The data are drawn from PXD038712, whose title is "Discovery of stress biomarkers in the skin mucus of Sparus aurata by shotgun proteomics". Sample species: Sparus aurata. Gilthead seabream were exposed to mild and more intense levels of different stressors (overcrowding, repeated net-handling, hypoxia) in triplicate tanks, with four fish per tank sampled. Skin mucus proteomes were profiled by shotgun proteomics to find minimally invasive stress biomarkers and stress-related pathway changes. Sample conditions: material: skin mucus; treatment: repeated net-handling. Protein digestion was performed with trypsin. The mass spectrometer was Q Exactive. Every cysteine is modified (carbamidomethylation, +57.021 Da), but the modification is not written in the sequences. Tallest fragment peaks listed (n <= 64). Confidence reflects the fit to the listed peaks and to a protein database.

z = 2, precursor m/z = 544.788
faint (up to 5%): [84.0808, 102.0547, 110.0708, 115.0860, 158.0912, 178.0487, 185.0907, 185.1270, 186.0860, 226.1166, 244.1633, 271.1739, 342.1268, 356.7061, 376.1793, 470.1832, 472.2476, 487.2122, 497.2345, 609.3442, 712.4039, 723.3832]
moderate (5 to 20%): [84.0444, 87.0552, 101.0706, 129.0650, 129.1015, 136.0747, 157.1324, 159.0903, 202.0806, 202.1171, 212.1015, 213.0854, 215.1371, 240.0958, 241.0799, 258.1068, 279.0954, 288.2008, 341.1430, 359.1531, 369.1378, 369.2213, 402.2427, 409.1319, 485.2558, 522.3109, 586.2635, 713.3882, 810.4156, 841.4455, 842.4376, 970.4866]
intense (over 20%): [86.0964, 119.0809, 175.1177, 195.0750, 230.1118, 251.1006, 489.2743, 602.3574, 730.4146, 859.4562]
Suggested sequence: TQEQISNIR
Match probability: 99%
PTMs: none
Molecular formula: C44H77N15O17
Theoretical neutral mass: 1087.5622 Da
Bonds covered: 7 of 8
Protein match: LIM and SH3 domain protein 1 (LASP1, A0A671W8L0)
Position in protein: 113-121
Protein's organism: Sparus aurata
Measured neutral mass: 1087.561 Da
Peak annotations: 175.1177 y1, 288.2008 y2, 402.2427 y3, 489.2743 y4, 602.3574 y5, 730.4146 y6, 859.4562 y7, 230.1118 b2, 359.1531 b3, 487.2122 b4, 158.0912 y1-NH3, 271.1739 y2-NH3, 472.2476 y4-NH3, 712.4039 y6-H2O, 713.3882 y6-NH3, 356.7061 y6-H2O 2+, 841.4455 y7-H2O, 842.4376 y7-NH3, 970.4866 y8-NH3, 485.2558 y8-H2O 2+, 212.1015 b2-H2O, 213.0854 b2-NH3, 341.1430 b3-H2O, 342.1268 b3-NH3, 470.1832 b4-NH3, 202.1171 a2, 202.0806 internal SN, 240.0958 internal QE-H2O, 258.1068 internal QE, 84.0444 imm. E-H2O, 86.0964 imm. L/I, 87.0552 imm. N, 101.0706 imm. Q, 102.0547 imm. E